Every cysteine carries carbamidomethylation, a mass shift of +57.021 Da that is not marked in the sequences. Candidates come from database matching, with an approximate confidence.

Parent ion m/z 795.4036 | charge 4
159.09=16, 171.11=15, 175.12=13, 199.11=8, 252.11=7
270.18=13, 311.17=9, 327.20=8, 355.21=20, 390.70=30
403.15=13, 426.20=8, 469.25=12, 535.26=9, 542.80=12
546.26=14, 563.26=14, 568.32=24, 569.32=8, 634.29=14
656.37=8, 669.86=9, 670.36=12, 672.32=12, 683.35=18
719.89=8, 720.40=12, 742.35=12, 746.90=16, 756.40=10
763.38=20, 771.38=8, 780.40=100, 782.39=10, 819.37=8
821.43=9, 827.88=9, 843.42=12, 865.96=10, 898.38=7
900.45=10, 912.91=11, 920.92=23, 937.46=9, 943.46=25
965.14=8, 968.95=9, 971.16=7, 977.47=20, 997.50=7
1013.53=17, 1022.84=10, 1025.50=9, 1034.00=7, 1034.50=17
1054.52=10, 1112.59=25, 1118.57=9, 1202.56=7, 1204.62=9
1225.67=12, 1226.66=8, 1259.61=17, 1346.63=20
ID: LGVTADDVKNVIIWGNHSSTQYPDVNHAK
How sure: 99%
Could also be: none found
Matched intensity: 68%; Backbone bonds with an ion: 18 of 28; Protein match: Malate dehydrogenase, cytoplasmic (Mdh1, P14152); Position in protein: 171-199; Taxon: Mus musculus; Measured neutral mass: 3177.585 Da
Peak identities:
159.09  Imm-W
171.11  b2
252.11  internal NH
270.18  b3
327.20  internal NVI
355.21  y3
390.70  y7++
403.15  internal TADD
426.20  internal PDVN
469.25  y4
563.26  internal PDVNH
568.32  y5
634.29  internal PDVNHA
672.32  b7
683.35  y6
742.35  y13++
763.38  y7-NH3
771.38  b8
780.40  y7
819.37  y15-NH3++
827.88  y15++
920.92  y16++
943.46  y8
968.95  y17-NH3++
977.47  y17++
1013.53  b10
1025.50  y18-NH3++
1034.00  y18++
1034.50  y18++ isotope
1112.59  b11
1118.57  b21++
1204.62  y21++
1225.67  b12
1259.61  y11
1346.63  y12

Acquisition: Species sampled: Mus musculus. Sample details: strain: C57; material: sensorimotor cortex homogenate; treatment: alpha-synuclein preformed fibrils; time: 3 months post-injection; extract: phosphopeptide enrichment (PolyMAC). Enzymatic digestion was performed using trypsin. Instrument and fragmentation method: Orbitrap Fusion Lumos, HCD.